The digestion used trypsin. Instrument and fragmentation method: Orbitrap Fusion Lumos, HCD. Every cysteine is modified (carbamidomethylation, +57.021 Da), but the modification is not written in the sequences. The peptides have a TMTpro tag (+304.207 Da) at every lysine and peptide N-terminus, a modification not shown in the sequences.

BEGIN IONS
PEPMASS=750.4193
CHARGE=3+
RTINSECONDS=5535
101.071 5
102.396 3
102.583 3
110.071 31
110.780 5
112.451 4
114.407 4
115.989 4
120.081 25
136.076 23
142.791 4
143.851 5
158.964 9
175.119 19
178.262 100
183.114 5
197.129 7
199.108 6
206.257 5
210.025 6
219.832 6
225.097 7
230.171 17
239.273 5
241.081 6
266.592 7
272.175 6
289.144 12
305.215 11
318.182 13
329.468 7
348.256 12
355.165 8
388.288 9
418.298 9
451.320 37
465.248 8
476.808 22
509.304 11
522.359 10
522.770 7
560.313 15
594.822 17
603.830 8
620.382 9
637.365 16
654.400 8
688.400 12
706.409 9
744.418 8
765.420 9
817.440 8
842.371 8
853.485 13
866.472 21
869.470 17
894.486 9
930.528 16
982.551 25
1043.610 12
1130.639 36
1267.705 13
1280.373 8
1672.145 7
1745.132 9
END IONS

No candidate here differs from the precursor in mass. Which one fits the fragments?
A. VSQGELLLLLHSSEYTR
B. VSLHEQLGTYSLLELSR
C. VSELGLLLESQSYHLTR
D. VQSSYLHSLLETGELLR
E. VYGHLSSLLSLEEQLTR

Chosen: D (VQSSYLHSLLETGELLR).

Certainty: 99%
Marked peaks: {"y10": 1130.64, "immonium H": 110.07, "b6": 982.55, "immonium Y": 136.08, "y1": 175.12, "b8-H2O^2+": 594.82, "b5": 869.47, "y8": 930.53, "b7^2+": 560.31, "y11": 1267.71, "y9": 1043.61, "y6": 688.40, "intact tag": 305.22, "b4": 706.41, "b8^2+": 603.83, "parent-H2O^3+": 744.42, "y7": 817.44, "immonium Q": 101.07}